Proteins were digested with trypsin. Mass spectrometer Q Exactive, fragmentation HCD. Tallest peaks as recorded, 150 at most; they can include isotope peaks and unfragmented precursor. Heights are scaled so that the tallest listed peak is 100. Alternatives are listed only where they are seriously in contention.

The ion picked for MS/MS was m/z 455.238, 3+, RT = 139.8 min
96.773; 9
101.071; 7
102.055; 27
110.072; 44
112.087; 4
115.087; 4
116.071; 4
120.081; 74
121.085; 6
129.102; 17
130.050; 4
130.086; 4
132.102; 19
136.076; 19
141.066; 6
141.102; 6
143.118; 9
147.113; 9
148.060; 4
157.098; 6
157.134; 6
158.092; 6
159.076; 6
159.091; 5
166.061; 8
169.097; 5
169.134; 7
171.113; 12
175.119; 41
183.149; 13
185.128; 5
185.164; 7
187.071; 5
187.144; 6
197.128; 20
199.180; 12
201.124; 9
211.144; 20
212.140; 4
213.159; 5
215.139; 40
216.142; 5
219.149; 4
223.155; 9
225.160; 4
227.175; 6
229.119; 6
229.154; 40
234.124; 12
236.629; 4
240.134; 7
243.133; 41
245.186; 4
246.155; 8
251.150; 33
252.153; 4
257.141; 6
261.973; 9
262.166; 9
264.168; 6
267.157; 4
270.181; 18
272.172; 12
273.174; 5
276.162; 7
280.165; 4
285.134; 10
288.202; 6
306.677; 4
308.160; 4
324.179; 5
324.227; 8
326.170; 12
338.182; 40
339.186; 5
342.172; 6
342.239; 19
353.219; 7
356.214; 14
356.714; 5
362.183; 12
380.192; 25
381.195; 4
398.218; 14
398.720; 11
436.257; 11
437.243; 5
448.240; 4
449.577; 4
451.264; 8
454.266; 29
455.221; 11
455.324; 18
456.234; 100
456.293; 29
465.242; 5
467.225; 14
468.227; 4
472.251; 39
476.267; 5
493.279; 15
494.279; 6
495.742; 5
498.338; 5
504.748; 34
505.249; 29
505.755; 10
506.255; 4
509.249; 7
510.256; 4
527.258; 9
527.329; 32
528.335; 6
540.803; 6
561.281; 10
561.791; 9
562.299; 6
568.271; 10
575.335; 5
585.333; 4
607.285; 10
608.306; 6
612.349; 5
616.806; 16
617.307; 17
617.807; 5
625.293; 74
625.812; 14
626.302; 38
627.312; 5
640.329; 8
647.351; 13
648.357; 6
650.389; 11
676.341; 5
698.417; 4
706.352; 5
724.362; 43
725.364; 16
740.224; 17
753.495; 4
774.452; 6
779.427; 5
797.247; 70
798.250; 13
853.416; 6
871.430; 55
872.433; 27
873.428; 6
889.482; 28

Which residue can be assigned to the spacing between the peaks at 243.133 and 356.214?
Measured gap 113.081 versus residue mass 113.084: a match to leucine or isoleucine (L/I).

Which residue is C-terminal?
Arginine (R).

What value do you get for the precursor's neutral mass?
1362.692 Da; that is (m/z − 1.00728) times 3.

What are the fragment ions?
175.119 -> y1+ +R | 338.182 -> y2+ +Y | 467.225 -> y3+ +E | 724.362 -> y6+ +IGS | 871.430 -> y7+ +F | 504.748 -> y8++ +H | 625.812 -> y10++ +EL | 243.133 -> b2+ +LE | 356.214 -> b3+ +L | 493.279 -> b4+ +H | 158.092 -> y1-NH3+ | 706.352 -> y6-H2O+ | 853.416 -> y7-H2O+ | 495.742 -> y8-H2O++ | 616.806 -> y10-H2O++ | 215.139 -> a2+ | 362.183 -> internal-ELH-H2O | 380.192 -> internal-ELH | 398.218 -> internal-LHF | 527.258 -> internal-ELHF | 102.055 -> Imm-E | 110.072 -> Imm-H | 112.087 -> Imm-R-NH3 | 120.081 -> Imm-F | 136.076 -> Imm-Y | 121.085 -> Imm-F 13C | 216.142 -> a2+ 13C | 339.186 -> y2+ 13C | 381.195 -> internal-ELH 13C | 468.227 -> y3+ 13C | 494.279 -> b4+ 13C | 505.249 -> y8++ 13C | 505.755 -> y8++ 13C2 | 506.255 -> y8++ 13C3 | 617.307 -> y10-H2O++ 13C | 617.807 -> y10-H2O++ 13C2 | 725.364 -> y6+ 13C | 872.433 -> y7+ 13C | 873.428 -> y7+ 13C2

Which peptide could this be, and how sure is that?
LELHFIGSEYR
Confidence: confident

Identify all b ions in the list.
b2, b3 and b4.